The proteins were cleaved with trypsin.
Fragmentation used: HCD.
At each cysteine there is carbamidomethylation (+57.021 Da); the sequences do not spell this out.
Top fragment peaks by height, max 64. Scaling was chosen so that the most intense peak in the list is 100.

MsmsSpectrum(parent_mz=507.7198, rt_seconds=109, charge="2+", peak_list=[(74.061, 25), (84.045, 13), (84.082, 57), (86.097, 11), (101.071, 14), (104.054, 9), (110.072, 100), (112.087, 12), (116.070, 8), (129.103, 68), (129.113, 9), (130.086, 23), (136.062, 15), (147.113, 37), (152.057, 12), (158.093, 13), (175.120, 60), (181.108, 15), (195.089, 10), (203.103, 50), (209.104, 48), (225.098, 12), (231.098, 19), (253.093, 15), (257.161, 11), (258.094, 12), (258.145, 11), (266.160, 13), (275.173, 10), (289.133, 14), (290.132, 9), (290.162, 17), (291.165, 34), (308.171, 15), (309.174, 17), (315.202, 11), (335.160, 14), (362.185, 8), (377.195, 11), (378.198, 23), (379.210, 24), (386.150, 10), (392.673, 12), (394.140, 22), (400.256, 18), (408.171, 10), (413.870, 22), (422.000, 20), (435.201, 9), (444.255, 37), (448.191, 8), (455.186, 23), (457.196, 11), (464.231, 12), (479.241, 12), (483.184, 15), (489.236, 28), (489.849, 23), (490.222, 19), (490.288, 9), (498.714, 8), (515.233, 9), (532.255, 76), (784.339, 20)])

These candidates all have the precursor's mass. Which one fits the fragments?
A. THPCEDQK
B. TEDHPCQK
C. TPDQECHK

Selected: B, TEDHPCQK. How many b and y ions does each candidate match? 3 for A, 10 for B and 2 for C.

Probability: 99%
Explained peaks:
y1 +K 147.11
y2 +Q 275.17
y3 +C 435.20
y4 +P 532.26
y5++ +H 335.16
y6 +D 784.34
y6++ 392.67
y7++ +E 457.20
b2 +TE 231.10
b4 +DH 483.18
y1-H2O 129.10
y1-NH3 130.09
y2-H2O 257.16
y2-NH3 258.15
y4-NH3 515.23
y7-H2O++ 448.19
a1 74.06
a2 203.10
a4 455.19
prec-H2O++ 498.71
int. PCQ 386.15
imm(E-H2O) 84.05
imm(K-NH3) 84.08
imm(Q) 101.07
imm(H) 110.07